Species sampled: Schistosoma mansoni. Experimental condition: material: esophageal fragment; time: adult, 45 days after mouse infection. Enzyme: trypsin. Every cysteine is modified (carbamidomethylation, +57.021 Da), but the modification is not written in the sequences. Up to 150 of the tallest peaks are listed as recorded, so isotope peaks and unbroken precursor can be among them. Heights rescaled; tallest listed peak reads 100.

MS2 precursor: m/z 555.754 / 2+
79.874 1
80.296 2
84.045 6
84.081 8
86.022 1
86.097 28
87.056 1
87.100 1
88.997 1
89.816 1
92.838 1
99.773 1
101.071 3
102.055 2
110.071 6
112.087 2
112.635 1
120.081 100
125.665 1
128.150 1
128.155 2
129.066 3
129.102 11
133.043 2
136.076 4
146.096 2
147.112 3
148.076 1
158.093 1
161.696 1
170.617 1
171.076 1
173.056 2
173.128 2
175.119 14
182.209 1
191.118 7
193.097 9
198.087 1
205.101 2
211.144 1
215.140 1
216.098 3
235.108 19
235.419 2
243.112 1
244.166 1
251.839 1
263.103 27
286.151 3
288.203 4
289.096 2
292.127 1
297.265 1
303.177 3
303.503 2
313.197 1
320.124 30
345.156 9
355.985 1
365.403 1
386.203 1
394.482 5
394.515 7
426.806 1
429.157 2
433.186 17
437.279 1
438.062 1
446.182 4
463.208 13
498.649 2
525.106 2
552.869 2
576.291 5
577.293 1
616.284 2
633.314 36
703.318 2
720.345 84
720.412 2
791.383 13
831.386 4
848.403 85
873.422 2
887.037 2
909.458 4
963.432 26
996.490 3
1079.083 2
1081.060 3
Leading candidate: FDGASGLCQR
Confidence: 0.99
Alternative assignments: none
Formula: C45H71N15O16S | Backbone bonds with an ion: 9 of 9 | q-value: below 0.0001 | Measured neutral mass: 1109.493 Da
Assignments: 84.045 -> Q-NH3 immonium | 86.097 -> L/I immonium | 87.100 -> L/I immonium isotope | 101.071 -> Q immonium | 112.087 -> R-NH3 immonium | 120.081 -> F immonium | 129.066 -> int GA | 133.043 -> C(cam) immonium | 158.093 -> y1-NH3 | 173.056 -> int DG | 175.119 -> y1 | 198.087 -> int GAS-H2O | 216.098 -> int GAS | 235.108 -> a2 | 263.103 -> b2 | 286.151 -> y2-NH3 | 289.096 -> int CQ | 292.127 -> a3 | 303.177 -> y2 | 320.124 -> b3 | 446.182 -> y3-NH3 | 463.208 -> y3 | 576.291 -> y4 | 577.293 -> y4 isotope | 616.284 -> y5-NH3 | 633.314 -> y5 | 703.318 -> y6-NH3 | 720.345 -> y6 | 791.383 -> y7 | 848.403 -> y8 | 963.432 -> y9